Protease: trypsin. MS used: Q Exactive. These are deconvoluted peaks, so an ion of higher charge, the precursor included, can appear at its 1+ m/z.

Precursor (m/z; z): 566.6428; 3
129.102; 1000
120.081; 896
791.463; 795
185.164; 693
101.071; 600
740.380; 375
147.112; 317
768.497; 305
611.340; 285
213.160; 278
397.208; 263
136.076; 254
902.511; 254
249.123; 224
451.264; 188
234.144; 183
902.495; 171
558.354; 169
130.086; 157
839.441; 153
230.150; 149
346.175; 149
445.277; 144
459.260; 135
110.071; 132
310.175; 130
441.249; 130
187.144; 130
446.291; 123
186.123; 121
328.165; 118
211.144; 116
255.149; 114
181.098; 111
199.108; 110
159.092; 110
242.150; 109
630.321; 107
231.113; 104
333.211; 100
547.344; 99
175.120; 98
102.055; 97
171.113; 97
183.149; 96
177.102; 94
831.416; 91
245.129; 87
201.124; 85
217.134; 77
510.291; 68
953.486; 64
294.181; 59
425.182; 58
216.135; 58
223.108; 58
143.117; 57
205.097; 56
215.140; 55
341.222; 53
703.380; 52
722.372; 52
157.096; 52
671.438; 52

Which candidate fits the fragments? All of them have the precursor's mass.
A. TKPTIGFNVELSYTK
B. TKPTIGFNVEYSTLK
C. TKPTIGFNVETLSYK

C
Matching b and y ions: 6 for A, 6 for B and 10 for C.

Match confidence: 99%
Fragment annotation: y1-H2O 129.102, imm F 120.081, y6 740.380, y1 147.112, y5 611.340, y3 397.208, imm Y 136.076, y1-NH3 130.086, y7 839.441, b2 230.150, y2 310.175, y3^2 199.108, internal PTIGFN 630.321, imm E 102.055, y4 510.291, y8 953.486, y6-H2O 722.372